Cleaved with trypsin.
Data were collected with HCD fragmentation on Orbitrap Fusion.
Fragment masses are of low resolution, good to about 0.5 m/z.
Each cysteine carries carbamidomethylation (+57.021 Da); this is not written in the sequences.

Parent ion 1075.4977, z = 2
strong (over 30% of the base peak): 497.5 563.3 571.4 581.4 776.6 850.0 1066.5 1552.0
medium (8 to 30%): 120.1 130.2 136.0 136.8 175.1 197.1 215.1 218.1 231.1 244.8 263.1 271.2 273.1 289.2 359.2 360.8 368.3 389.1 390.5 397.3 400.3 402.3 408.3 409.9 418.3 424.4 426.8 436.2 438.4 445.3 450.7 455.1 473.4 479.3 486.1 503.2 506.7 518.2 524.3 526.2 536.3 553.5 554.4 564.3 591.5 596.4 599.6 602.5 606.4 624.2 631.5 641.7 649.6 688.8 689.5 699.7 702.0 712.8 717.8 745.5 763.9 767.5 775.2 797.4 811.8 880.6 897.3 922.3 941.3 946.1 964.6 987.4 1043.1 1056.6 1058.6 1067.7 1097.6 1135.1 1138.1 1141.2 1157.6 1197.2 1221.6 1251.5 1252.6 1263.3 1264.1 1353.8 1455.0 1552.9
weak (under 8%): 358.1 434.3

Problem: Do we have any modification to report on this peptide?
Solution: Modifications to report: none.

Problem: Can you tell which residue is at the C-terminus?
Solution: Lysine, symbol K.

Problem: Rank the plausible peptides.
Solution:
#1 YGSSGFPTTWWYDEALAAK, 0.99

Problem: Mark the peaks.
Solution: {"y2": 218.1, "y3": 289.2, "y4": 402.3, "y5": 473.4, "y6": 602.5, "y8": 880.6, "y11": 1353.8, "y12": 1455.0, "y13": 1552.0, "y13++": 776.6, "y14++": 850.0, "y16++": 922.3, "b8": 797.4, "y1-NH3": 130.2, "b5-H2O": 434.3, "b6-H2O": 581.4, "a5": 424.4, "a6": 571.4, "y10 or b11-H2O": 1252.6, "imm. F": 120.1, "y13 M+1": 1552.9}

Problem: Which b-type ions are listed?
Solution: b8.

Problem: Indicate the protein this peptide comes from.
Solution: Putative ABC transporter, periplasmic protein (TK0001_6178, A0A2N9AZI6), residues 614 to 632; it is shared, with other genes numbering 1.

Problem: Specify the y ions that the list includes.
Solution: y2, y3, y4, y5, y6, y8, y11, y12, y13, y14 and y16.

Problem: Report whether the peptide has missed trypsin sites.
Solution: No missed cleavages.